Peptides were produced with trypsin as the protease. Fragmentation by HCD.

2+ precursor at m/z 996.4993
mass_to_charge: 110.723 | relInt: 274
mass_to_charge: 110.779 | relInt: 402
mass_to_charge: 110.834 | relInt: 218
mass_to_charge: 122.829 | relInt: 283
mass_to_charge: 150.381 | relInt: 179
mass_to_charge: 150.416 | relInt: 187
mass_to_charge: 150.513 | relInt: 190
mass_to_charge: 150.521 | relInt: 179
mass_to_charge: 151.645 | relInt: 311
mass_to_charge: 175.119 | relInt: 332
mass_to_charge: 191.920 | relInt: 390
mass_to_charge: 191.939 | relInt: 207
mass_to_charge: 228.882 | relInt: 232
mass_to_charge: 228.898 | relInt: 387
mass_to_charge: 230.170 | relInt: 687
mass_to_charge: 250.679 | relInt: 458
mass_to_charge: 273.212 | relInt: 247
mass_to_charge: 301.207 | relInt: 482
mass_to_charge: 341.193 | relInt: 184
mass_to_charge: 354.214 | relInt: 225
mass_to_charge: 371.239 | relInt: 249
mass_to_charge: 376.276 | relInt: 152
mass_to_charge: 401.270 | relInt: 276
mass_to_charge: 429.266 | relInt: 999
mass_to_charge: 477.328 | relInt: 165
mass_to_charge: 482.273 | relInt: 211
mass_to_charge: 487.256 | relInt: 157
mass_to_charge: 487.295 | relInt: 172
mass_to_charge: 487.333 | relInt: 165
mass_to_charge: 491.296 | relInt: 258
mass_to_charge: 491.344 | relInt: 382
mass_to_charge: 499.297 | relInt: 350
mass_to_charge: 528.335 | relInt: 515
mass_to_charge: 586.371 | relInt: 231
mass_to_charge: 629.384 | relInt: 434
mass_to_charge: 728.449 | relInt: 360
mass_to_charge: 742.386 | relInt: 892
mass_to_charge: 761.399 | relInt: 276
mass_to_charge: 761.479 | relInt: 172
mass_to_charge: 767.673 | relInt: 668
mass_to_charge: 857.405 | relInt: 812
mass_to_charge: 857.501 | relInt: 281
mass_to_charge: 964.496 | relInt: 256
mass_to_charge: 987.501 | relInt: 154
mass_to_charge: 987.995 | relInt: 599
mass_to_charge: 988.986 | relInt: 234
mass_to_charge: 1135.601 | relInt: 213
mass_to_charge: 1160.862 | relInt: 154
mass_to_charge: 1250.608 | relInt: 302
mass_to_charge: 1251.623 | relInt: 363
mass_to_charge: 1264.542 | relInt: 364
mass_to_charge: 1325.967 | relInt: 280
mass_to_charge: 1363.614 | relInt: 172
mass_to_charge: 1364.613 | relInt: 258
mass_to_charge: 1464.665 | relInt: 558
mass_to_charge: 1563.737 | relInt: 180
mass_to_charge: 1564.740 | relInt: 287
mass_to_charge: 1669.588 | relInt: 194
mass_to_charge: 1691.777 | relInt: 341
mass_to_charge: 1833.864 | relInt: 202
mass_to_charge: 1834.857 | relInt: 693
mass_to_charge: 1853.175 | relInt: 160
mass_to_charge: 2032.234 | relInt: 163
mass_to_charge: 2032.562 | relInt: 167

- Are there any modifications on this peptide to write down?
  Yes. Present: a TMT 6/10/11-plex tag on the N-terminus.

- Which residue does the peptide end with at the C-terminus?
  The residue is arginine (R).

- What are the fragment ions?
  175.119,y1
371.239,y3
499.297,y4
742.386,y6
857.405,y7
1264.542,y10
1363.614,y11
1464.665,y12
1563.737,y13
1691.777,y14
301.207,b1
429.266,b2
528.335,b3
629.384,b4
728.449,b5
857.501,b6
1135.601,b8
1250.608,b9
354.214,y3-NH3
482.273,y4-NH3
273.212,a1
401.270,a2
987.501,parent-H2O++
987.995,parent-NH3++
230.170,whole tag
1364.613,y11 isotope
1564.740,y13 isotope

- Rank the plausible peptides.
  (+229.16)-AQVTVEYDDNEQPVR
Probability correct: 99%